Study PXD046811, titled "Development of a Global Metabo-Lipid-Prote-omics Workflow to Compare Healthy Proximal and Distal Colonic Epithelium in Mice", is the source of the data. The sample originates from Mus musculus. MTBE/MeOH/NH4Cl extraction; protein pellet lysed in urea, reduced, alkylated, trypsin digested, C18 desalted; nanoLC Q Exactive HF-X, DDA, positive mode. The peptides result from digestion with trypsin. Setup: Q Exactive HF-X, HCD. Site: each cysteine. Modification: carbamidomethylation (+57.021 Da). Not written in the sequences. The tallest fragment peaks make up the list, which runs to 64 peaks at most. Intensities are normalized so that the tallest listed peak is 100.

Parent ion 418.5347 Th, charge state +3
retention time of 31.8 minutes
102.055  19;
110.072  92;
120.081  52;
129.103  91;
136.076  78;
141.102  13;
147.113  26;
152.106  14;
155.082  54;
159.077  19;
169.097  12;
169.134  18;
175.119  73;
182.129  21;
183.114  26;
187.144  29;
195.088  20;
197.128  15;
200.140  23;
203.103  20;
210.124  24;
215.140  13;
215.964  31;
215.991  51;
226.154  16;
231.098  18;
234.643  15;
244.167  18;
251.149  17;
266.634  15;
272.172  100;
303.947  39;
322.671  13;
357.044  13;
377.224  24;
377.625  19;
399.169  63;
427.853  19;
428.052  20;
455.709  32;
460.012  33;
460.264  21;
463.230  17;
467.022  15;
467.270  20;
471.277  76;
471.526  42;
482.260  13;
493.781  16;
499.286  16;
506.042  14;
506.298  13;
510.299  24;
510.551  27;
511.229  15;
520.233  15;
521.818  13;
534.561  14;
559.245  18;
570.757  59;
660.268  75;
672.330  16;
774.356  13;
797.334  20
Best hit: LTELHGCMHR, 0.99
Modifications: only the fixed ones | Molecular formula: C51H84N18O15S2 | Calculated monoisotopic mass: 1252.5805 Da | Matched intensity: 28% | Backbone bonds with an ion: 6 of 9 | Source protein: NAD-dependent protein lipoamidase sirtuin-4, mitochondrial (Sirt4, Q8R216) | Order not shown by the fragments: G6-H9
Fragment annotation: 102.055 -> E immonium, 110.072 -> H immonium, 175.119 -> y1, 187.144 -> a2, 197.128 -> b2-H2O, 215.140 -> b2, 399.169 -> y6++, 455.709 -> y7++, 511.229 -> y8-H2O++, 520.233 -> y8++, 570.757 -> y9++, 660.268 -> y5, 797.334 -> y6